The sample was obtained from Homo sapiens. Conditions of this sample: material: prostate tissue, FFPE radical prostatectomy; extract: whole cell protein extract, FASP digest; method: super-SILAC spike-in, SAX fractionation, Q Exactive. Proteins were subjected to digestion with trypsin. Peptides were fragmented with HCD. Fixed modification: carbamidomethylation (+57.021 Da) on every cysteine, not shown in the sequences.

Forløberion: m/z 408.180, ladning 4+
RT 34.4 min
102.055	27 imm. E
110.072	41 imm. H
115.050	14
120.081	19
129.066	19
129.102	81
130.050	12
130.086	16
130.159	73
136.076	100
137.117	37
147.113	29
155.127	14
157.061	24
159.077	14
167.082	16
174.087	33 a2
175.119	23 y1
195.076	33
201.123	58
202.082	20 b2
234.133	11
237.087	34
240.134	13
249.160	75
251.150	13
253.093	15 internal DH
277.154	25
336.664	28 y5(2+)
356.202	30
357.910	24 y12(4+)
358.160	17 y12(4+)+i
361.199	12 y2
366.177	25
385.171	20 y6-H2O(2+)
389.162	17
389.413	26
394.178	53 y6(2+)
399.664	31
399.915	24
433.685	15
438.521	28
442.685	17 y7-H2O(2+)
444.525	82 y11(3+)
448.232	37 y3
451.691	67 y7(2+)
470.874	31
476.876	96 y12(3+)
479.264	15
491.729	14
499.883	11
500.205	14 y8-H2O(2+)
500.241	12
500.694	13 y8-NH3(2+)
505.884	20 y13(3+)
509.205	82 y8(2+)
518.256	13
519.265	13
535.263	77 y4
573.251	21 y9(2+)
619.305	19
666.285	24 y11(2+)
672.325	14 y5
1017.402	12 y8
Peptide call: NSPGEKN(+0.98)DDHSSWR
How sure: 99%
Calculated mass: 1628.6815 Da | Cleavages seen: 12 of 13 | Observed mass: 1628.691 Da